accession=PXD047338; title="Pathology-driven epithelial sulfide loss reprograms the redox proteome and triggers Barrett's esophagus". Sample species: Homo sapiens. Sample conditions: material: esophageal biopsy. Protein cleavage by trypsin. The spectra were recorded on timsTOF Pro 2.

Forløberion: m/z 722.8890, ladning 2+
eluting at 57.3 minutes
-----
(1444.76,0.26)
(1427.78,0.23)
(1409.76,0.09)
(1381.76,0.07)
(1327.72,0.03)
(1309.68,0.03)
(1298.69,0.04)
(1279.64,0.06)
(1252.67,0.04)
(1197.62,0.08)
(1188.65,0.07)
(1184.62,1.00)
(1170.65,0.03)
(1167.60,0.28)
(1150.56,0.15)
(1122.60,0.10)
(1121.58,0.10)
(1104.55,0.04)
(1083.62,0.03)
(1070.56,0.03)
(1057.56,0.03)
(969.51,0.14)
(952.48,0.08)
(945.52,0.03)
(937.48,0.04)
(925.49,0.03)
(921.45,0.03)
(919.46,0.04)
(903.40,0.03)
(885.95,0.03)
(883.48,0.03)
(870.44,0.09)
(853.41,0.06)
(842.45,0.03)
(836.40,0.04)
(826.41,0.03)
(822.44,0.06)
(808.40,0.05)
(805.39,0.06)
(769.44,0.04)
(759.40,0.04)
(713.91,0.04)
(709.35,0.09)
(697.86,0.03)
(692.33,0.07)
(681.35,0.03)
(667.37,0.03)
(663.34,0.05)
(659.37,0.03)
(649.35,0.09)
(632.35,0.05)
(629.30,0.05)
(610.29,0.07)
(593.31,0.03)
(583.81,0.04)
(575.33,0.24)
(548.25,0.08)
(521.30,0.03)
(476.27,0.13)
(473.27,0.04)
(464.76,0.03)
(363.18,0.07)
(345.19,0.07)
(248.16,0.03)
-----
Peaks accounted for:
248.16  y2 +TK
363.18  y3 +D
476.27  y4 +L
575.33  y5 +V
945.52  y8 +QNK
473.27  y8^2
1184.62  y10 +E[Dehydrated]Q
649.35  y11^2 +L
870.44  b7
969.51  b8 +V
1197.62  b10 +LD
1298.69  b11 +T
464.76  y8-17^2
1167.60  y10-17
583.81  y10-18^2
610.29  b5-18
853.41  b7-17
952.48  b8-17
842.45  a7
1444.76  p
First choice: FLE[Dehydrated]QQNKVLDTK, probability 90%
Modified residues: dehydration on E3
Formula: C65H105N17O20
Theoretical neutral mass: 1443.7722 Da
Intensity explained: 54%
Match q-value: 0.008
Order taken from the database: E3-Q4, Q5-K7